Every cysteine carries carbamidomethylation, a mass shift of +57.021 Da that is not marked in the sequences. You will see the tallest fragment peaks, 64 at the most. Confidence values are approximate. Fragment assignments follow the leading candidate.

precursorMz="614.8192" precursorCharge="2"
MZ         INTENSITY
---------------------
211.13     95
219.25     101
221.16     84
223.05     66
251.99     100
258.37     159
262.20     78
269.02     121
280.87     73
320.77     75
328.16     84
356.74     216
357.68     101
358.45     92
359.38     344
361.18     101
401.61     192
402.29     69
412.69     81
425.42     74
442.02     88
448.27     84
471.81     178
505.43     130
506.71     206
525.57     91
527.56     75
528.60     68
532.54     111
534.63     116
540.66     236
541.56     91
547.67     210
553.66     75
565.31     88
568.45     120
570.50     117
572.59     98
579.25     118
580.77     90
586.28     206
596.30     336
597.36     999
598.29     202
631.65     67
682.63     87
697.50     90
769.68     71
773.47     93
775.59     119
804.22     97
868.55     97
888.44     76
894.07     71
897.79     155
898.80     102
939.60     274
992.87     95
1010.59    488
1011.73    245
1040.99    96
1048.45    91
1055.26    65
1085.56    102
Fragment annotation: 219.25 = y2, 361.18 = y4, 540.66 = b5, 541.56 = b5 isotope, 682.63 = b7, 769.68 = a8, 868.55 = b9, 888.44 = y10, 939.60 = b10, 1010.59 = b11, 1011.73 = b11 isotope
Call: ALRAQAADAAAAE (prob. 99%)
PTMs: none
Formula: C50H85N17O19
Matched intensity: 21%
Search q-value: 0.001

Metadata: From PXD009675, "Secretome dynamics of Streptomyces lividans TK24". Species of origin: Streptomyces lividans TK24. Experimental condition: strain: TK24; material: culture supernatant (secretome); medium: minimal medium; time: late-log exponential phase; method: in-solution digestion. Proteins were cut into peptides with trypsin. Frag. method: CID. Fragment tolerance: 0.5 m/z.